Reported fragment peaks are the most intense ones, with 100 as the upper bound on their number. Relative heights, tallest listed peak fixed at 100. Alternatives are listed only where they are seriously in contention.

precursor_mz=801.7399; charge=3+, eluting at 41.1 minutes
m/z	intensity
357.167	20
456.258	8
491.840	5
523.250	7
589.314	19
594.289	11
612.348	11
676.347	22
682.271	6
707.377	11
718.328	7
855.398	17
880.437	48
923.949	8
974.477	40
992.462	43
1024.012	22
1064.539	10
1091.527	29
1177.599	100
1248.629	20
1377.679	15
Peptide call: NELVTSPSLEEIVHYDLW[Dioxidation]AR
Conf.: 0.35
Next best: none
Precursor neutral mass: 2402.198 Da
Annotated peaks: y6 (855.40); y7 (992.46); y8 (1091.53); y14(2+) (880.44); y15(2+) (923.95); y16(2+) (974.48); y17(2+) (1024.01)

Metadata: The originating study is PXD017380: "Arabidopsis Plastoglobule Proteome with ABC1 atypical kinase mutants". Sample species: Arabidopsis thaliana. The sample: strain: Col-0; time: 2.5 weeks growth; medium: soil, 16 hour photoperiod. Peptides were produced with trypsin as the protease. Instrument of acquisition: Q Exactive.